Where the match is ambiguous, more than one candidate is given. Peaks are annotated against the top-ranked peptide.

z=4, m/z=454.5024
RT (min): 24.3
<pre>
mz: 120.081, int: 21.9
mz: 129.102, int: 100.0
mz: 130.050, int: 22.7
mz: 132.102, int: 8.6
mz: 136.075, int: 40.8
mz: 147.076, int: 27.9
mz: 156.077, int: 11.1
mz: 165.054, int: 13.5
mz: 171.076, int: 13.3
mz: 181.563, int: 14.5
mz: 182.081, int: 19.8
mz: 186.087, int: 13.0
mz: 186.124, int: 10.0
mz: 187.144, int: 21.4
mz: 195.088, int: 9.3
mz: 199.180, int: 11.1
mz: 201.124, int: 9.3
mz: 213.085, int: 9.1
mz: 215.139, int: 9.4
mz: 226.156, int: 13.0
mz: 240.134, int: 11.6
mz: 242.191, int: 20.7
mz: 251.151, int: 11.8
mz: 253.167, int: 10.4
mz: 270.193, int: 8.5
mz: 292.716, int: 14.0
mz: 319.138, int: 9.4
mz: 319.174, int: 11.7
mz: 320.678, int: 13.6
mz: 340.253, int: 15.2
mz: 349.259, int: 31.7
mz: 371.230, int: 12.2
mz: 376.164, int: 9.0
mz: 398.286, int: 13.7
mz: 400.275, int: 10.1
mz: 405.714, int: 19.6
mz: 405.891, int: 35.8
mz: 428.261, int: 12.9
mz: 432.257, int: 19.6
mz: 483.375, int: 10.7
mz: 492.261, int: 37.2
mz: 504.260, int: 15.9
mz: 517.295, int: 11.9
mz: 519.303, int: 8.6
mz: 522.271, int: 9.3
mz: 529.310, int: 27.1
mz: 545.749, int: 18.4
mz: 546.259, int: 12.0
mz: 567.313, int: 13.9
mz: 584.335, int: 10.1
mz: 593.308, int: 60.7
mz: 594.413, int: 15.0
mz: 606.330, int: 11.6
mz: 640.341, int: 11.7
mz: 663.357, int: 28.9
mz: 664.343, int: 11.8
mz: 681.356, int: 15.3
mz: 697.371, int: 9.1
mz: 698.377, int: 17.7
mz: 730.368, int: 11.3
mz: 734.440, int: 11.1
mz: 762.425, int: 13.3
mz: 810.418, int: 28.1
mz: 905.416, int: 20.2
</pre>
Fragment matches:
136.075,immonium Y
182.081,y1
253.167,b2-NH3
270.193,b2
319.138,y2
376.164,y3
398.286,b3
504.260,y4
545.749,y10(2+)
594.413,b5-H2O
905.416,y8
Shortlist:
1. LRKITIGQGNTEKGHY	very strong
Modifications: none | Elemental formula: C79H131N25O24 | Precursor mass error: +0.3 ppm | Cleavages seen: 8 of 15 | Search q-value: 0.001 | Protein's organism: Homo sapiens | Neutral mass: 1813.980 Da

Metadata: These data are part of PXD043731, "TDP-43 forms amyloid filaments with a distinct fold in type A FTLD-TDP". The sample was obtained from Homo sapiens. The enzyme used for digestion was chymotrypsin. The measurements used Orbitrap Eclipse as the mass spectrometer and HCD for fragmentation.